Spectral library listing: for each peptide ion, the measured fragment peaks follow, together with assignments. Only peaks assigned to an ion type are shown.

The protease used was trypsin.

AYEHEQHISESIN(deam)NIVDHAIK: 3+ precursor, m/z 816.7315
Peak: 173.129 / 110 "int(IS-CO)"
Peak: 201.123 / 79 "int(IS)"
Peak: 207.113 / 632 "a2"
Peak: 209.103 / 149 "int(HA)"
Peak: 217.082 / 105 "int(SE)"
Peak: 230.077 / 132 "int(N(deam)N)"
Peak: 235.107 / 258 "b2"
Peak: 249.099 / 88 "int(EH-H2O)"
Peak: 251.151 / 35 "int(HI)"
Peak: 260.197 / 135 "y2"
Peak: 267.109 / 90 "int(EH)"
Peak: 286.103 / 105 "int(SES-H2O)"
Peak: 304.114 / 142 "int(SES)"
Peak: 322.187 / 79 "int(HAI)"
Peak: 324.130 / 120 "int(DHA)"
Peak: 331.234 / 117 "y3"
Peak: 343.161 / 76 "int(IN(deam)N)"
Peak: 352.162 / 67 "int(VDH)"
Peak: 395.166 / 88 "int(HEQ)"
Peak: 423.198 / 73 "int(VDHA)"
Peak: 437.213 / 35 "int(DHAI)"
Peak: 448.187 / 81 "b7++"
Peak: 468.293 / 569 "y4"
Peak: 473.215 / 71 "a4"
Peak: 501.207 / 172 "b4"
Peak: 532.224 / 44 "int(HEQH)"
Peak: 583.319 / 266 "y5"
Peak: 630.251 / 209 "b5"
Peak: 647.281 / 93 "b11-H2O++"
Peak: 682.390 / 283 "y6"
Peak: 758.310 / 296 "b6"
Peak: 795.473 / 260 "y7"
Peak: 867.372 / 191 "a7"
Peak: 892.492 / 65 "y8-NH3"
Peak: 895.368 / 599 "b7"
Peak: 909.515 / 320 "y8"
Peak: 1006.527 / 98 "y9-H2O"
Peak: 1008.453 / 278 "b8"
Peak: 1024.540 / 999 "y9"
Peak: 1078.463 / 35 "b9-NH3"
Peak: 1137.630 / 163 "y10"
Peak: 1293.548 / 77 "b11-H2O"
Peak: 1311.555 / 87 "b11"
Peak: 1353.704 / 111 "y12"
Peak: 1406.640 / 79 "b12-H2O"
Peak: 1440.732 / 309 "y13"
Conf.: confident

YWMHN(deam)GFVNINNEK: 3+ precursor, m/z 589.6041
Peak: 129.102 / 174 "y1-H2O"
Peak: 130.086 / 70 "y1-NH3"
Peak: 136.076 / 999 "imm(Y)"
Peak: 147.113 / 182 "y1"
Peak: 159.092 / 34 "imm(W)"
Peak: 258.144 / 70 "y2-H2O"
Peak: 322.153 / 69 "a2"
Peak: 390.197 / 63 "y3"
Peak: 487.213 / 73 "y4-NH3"
Peak: 504.234 / 123 "y4"
Peak: 617.330 / 94 "y5"
Peak: 714.351 / 54 "y6-NH3"
Peak: 731.366 / 175 "y6"
Peak: 790.303 / 25 "b6"
Peak: 937.365 / 122 "b7"
Peak: 1150.500 / 30 "b9"
Conf.: probable

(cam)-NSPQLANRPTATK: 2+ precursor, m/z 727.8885
Peak: 129.102 / 384 "y1-H2O"
Peak: 130.086 / 153 "y1-NH3"
Peak: 144.077 / 83 "a1"
Peak: 147.113 / 308 "y1"
Peak: 172.072 / 136 "b1"
Peak: 226.119 / 359 "int(PQ)"
Peak: 231.109 / 238 "a2"
Peak: 241.093 / 29 "b2-H2O"
Peak: 242.075 / 28 "b2-NH3"
Peak: 248.160 / 146 "y2"
Peak: 259.104 / 432 "b2"
Peak: 319.197 / 28 "y3"
Peak: 410.239 / 30 "int(PQLA)"
Peak: 517.296 / 123 "y5"
Peak: 541.806 / 34 "y10-NH3++"
Peak: 550.316 / 30 "y10++"
Peak: 589.832 / 34 "y11-H2O++"
Peak: 590.337 / 42 "y11-NH3++"
Peak: 597.300 / 40 "b5"
Peak: 598.841 / 999 "y11++"
Peak: 642.354 / 149 "y12++"
Peak: 673.395 / 41 "y6"
Peak: 718.879 / 81 "p-H2O++"
Peak: 719.374 / 197 "p-NH3++"
Peak: 787.444 / 148 "y7"
Peak: 858.479 / 310 "y8"
Peak: 938.476 / 33 "b8"
Peak: 971.559 / 257 "y9"
Peak: 1099.612 / 39 "y10"
Peak: 1179.641 / 80 "y11-NH3"
Peak: 1196.673 / 770 "y11"
Conf.: probable

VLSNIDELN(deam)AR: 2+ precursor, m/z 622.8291
Peak: 86.096 / 999 "imm(L/I)"
Peak: 87.055 / 49 "imm(N)"
Peak: 102.055 / 115 "imm(E)"
Peak: 175.119 / 51 "y1"
Peak: 185.165 / 433 "a2"
Peak: 213.159 / 137 "b2"
Peak: 246.156 / 490 "y2"
Peak: 361.185 / 36 "y3"
Peak: 603.308 / 53 "y5"
Peak: 718.330 / 63 "y6"
Peak: 831.407 / 49 "y7"
Peak: 1032.491 / 125 "y9"
Conf.: confident